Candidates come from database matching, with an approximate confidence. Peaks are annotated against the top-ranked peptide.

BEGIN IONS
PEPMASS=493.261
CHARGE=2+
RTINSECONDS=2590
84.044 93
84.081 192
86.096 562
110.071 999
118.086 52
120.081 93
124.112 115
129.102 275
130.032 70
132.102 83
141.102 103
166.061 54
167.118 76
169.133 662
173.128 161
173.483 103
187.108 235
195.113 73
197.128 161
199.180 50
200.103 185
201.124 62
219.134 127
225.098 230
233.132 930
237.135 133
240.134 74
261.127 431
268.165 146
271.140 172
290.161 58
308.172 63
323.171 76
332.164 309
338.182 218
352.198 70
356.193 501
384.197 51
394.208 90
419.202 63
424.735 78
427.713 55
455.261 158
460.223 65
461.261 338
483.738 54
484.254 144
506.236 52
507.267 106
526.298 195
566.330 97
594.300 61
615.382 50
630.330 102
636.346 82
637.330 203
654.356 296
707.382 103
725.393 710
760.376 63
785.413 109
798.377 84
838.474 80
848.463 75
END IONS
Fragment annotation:
ion	m/z
y1	132.102
y2	219.134
y3	356.193
y4	455.261
y5	526.298
y6	654.356
y7	725.393
y8	838.474
b2	261.127
b3	332.164
b4	460.223
b6	630.330
b7++	384.197
b8++	427.713
y2-H2O	201.124
y3-H2O	338.182
y6-H2O	636.346
y6-NH3	637.330
y7-H2O	707.382
b2-CH4SO	197.128
b3-CH4SO	268.165
b6-CH4SO	566.330
b8-NH3++	419.202
a2	233.132
p-CH4SO++	461.261
p-H2O++	484.254
internal AQ	200.103
internal HS	225.098
internal VH	237.135
internal AQA	271.140
internal AVH	308.172
Imm-Q-NH3	84.044
Imm-L/I	86.096
Imm-H	110.071
Peptide: M(ox)LAQAVHSL
Posterior probability: 99%
PTMs: oxidation on M1
Monoisotopic mass: 984.5063 Da
Explained intensity: 70%
Backbone bonds with an ion: 8 of 8
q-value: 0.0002
Taxon: Homo sapiens
Order taken from the database: none

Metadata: Species sampled: Homo sapiens. The sample: run type: fraction series; strain: SK-N-MC expressing HLA-A*02:01; material: cells; health: Ewing sarcoma; treatment: interferon gamma; dose: 100 IU/mL; time: 24 h; extract: HLA class I peptides (bb7.2 immunoprecipitation); fraction: 9. Prep note: protease digestion skipped. Data were collected with HCD fragmentation on Orbitrap Fusion.